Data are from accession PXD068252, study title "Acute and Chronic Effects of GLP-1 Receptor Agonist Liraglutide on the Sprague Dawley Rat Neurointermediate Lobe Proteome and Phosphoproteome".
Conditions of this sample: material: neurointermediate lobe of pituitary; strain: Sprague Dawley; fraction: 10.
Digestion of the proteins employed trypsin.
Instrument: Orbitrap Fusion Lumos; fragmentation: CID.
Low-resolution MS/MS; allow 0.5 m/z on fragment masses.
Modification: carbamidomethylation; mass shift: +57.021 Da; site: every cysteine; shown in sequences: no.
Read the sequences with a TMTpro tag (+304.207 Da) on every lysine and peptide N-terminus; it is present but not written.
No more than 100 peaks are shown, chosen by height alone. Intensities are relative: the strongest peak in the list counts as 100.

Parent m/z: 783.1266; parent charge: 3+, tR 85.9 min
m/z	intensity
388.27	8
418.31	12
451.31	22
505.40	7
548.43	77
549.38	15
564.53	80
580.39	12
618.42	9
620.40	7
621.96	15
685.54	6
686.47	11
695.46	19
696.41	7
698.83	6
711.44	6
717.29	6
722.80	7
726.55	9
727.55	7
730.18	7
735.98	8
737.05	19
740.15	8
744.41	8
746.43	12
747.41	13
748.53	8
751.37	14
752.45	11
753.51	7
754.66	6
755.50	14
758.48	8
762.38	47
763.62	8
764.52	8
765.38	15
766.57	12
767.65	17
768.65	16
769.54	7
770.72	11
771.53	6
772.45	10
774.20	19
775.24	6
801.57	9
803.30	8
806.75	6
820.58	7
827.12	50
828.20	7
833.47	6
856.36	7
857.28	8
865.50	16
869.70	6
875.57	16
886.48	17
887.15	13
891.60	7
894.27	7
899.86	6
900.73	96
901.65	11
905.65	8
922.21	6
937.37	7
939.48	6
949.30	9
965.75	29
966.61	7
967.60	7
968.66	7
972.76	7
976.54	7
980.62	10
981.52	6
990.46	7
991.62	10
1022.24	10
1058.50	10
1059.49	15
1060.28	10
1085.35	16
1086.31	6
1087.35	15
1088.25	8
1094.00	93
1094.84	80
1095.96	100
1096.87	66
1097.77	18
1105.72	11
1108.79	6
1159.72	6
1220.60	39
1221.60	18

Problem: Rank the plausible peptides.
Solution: LSLQETEDKFPK
Confidence: 99%

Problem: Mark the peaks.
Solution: y1 451.31 | y2 548.43 | y3 695.46 | y4^2 564.53 | y5^2 621.96 | y6^2 686.47 | y7^2 737.05 | y8^2 801.57 | y9^2 865.50 | y10^2 922.21 | y11^2 965.75 | b1 418.31 | b2 505.40 | b3 618.42 | b4 746.43 | b5 875.57 | b6 976.54 | b7 1105.72 | b8 1220.60 | b9^2 827.12 | b10^2 900.73 | b11^2 949.30 | y2 13C 549.38 | y3 13C 696.41 | b8 13C 1221.60

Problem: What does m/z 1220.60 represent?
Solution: The ion b8 gives the peak at m/z 1220.60; it corresponds to the first 8 residues (LSLQETED), charge 1+.

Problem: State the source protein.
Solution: Protein GPR108 (Gpr108, Q6P6V6), residues 71 to 82.

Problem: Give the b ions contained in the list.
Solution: b1, b2, b3, b4, b5, b6, b7, b8, b9, b10 and b11.